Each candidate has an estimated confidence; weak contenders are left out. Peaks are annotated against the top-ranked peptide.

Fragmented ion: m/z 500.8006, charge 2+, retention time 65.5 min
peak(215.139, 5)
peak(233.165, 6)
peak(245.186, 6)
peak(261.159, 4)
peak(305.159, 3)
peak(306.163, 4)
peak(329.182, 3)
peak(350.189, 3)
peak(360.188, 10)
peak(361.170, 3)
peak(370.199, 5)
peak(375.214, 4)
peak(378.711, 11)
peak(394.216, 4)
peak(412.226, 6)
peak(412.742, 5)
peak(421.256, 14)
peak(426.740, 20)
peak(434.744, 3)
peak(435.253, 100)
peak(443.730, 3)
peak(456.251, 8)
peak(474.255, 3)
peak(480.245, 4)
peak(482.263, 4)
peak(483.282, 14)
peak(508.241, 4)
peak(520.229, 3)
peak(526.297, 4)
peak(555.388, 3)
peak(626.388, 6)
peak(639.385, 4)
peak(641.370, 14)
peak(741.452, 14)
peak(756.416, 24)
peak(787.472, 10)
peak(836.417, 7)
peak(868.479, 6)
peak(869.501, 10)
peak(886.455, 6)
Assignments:
| m/z | ion |
|---|---|
| 245.186 | y2 |
| 370.199 | b7-17(2+) |
| 375.214 | b3 |
| 378.711 | b7(2+) |
| 426.740 | b8-17(2+) |
| 435.253 | b8(2+) |
| 626.388 | y6 |
| 756.416 | b7 |
| 869.501 | b8 |
Candidate peptides:
- ARFPGNLLL (confidence 0.90)
Elemental formula: C47H77N13O11
Calculated mass: 999.5866 Da
Cleavages seen: 3 of 8
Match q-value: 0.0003
Species: Homo sapiens
Observed mass: 999.587 Da
Order taken from the database: A1-F3, P4-L7

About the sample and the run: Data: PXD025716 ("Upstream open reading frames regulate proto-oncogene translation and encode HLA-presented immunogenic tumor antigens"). In terms of species, the sample is from Homo sapiens. The sample: material: CD34-enriched hematopoietic progenitor cells from mobilized blood; clinical group: benign (no hematological malignancy); extract: HLA class I peptides (W6/32 immunoaffinity); method: nano-LC-MS/MS, Orbitrap Fusion Lumos, CID, positive. Peptides analyzed as is, no protease digest. The fragments were produced by CID.